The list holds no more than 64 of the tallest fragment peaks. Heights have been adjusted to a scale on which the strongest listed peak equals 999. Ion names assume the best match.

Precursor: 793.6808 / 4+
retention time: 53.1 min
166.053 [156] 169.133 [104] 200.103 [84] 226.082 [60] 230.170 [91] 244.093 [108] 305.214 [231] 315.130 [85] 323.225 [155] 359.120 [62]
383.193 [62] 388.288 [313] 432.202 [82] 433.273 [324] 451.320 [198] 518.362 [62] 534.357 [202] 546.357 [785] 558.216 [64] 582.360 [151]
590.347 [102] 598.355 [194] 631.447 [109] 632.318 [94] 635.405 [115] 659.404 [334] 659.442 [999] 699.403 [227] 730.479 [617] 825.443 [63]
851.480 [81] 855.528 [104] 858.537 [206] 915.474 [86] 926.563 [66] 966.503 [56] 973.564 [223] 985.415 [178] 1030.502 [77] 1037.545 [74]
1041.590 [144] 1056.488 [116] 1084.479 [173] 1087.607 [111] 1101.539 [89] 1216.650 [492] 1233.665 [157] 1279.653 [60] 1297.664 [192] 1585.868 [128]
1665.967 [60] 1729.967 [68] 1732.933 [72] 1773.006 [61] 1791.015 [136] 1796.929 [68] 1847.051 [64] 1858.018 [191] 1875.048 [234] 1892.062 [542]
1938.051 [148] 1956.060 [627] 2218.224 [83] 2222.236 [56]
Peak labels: {"166.05": "y1", "200.10": "int(AQ)", "244.09": "int(QD)", "305.21": "tag ion", "315.13": "int(AQD)", "359.12": "int(DNE)", "383.19": "int(PVAD)", "433.27": "b1", "518.36": "a2", "534.36": "y2-CH4SO", "546.36": "b2", "598.36": "y2", "631.45": "a3", "635.41": "y3-CH4SO", "659.40": "int(PEK(tmtpro))", "659.44": "b3", "699.40": "y3", "730.48": "b4", "851.48": "y5-CH4SO", "855.53": "int(PEK(tmtpro)PV)", "858.54": "b5", "915.47": "y5", "926.56": "int(PEK(tmtpro)PVA)", "966.50": "y6-CH4SO", "973.56": "b6", "1030.50": "y6", "1037.55": "y7-CH4SO", "1087.61": "b7", "1101.54": "y7", "1216.65": "b8", "1233.67": "y9-CH4SO", "1279.65": "y9-H2O", "1297.66": "y9", "1665.97": "y10-CH4SO", "1729.97": "y10", "1847.05": "a11", "1858.02": "b11-NH3", "1875.05": "b11", "1892.06": "y12-CH4SO", "1938.05": "y12-H2O", "1956.06": "y12"}
Likeliest peptide: (tmtpro)-QLIAQDNEPEK(tmtpro)PVADSETK(tmtpro)M(ox) - confident
Modified residues: a TMTpro tag on the N-terminus, a TMTpro tag on K11, a TMTpro tag on K19 and oxidation on M20; Chemical formula: C118[13C]21H230N28[15N]6O46S; Calculated monoisotopic mass: 3170.6951 Da; Precursor error: -0.3 ppm; Bond coverage: 16 of 19; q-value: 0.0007; Measured neutral mass: 3170.694 Da; Residues whose order the peaks leave open: P9-E10, P12-V13, S16-E17

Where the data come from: The specimen is from Rattus norvegicus. Sample conditions: material: hippocampus; time: aged (70 weeks old at start); tmt mix: ethanol gavage and water gavage rats; fraction: 20. The peptides come from proteins digested with trypsin. The mass spectrometer used for acquisition was Q Exactive HF.